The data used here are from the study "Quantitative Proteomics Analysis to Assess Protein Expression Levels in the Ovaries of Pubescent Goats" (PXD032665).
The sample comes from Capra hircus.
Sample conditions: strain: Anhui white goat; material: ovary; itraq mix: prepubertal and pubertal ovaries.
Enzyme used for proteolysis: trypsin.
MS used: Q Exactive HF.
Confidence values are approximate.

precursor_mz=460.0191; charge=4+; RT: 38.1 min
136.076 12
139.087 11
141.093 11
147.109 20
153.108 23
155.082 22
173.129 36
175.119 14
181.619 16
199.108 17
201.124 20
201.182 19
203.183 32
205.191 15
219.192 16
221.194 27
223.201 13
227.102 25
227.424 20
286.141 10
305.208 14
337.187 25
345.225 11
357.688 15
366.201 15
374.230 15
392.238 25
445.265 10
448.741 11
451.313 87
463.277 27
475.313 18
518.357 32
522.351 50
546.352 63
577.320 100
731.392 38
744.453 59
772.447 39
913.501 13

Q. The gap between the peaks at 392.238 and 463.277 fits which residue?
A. The spacing comes out at 71.039. That corresponds to alanine (A), residue mass 71.037.

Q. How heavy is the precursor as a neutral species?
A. Take the m/z, subtract 1.00728, multiply what remains by 4, and you get 1836.047 Da.

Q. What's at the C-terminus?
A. Lysine (K)

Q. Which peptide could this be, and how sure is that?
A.
  [+304.2054]-SANPGISIGDVAK[+304.2054] (0.99)

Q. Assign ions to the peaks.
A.
| m/z | ion |
|---|---|
| 305.208 | intact tag |
| 392.238 | b1 |
| 445.265 | b2-18 |
| 451.313 | y1 |
| 463.277 | b2 |
| 522.351 | y2 |
| 577.320 | b3 |
| 731.392 | b5 |
| 913.501 | b7-18 |